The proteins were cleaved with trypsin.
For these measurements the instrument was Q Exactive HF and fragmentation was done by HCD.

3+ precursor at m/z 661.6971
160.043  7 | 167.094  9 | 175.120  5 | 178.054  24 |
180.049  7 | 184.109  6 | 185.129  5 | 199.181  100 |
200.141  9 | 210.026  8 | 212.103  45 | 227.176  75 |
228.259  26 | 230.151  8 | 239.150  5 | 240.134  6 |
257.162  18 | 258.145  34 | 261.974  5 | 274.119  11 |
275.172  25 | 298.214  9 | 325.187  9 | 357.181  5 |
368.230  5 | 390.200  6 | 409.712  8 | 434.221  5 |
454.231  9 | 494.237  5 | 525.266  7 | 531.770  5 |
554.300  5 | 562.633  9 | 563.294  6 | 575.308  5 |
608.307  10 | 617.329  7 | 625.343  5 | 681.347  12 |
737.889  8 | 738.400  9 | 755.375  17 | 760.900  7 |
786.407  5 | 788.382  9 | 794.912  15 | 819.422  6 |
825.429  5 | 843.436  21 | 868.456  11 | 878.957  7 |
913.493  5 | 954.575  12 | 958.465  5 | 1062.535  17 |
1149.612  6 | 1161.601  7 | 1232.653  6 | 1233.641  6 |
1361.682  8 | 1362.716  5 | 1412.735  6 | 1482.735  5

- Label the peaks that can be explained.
  y2: 275.172
y3: 390.200
y5: 608.307
y6: 755.375
y7: 868.456
y8: 1062.535
y8^2+: 531.770
y9: 1161.601
y10: 1232.653
y11: 1361.682
y11^2+: 681.347
y12^2+: 737.889
y13^2+: 794.912
y14^2+: 843.436
y15^2+: 878.957
b2: 227.176
b3: 298.214
y2-H2O: 257.162
y2-NH3: 258.145
y13-NH3^2+: 786.407
a2: 199.181
internal PN-CO: 184.109
internal LA: 185.129
internal PN: 212.103
internal PNI: 325.187
internal PNIE: 454.231
internal EAVH(cam): 494.237
internal PNIEA: 525.266

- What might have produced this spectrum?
  LLAPNIEAVH(cam)LFAFDQK (prob. 0.90)

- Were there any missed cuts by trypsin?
  No missed sites.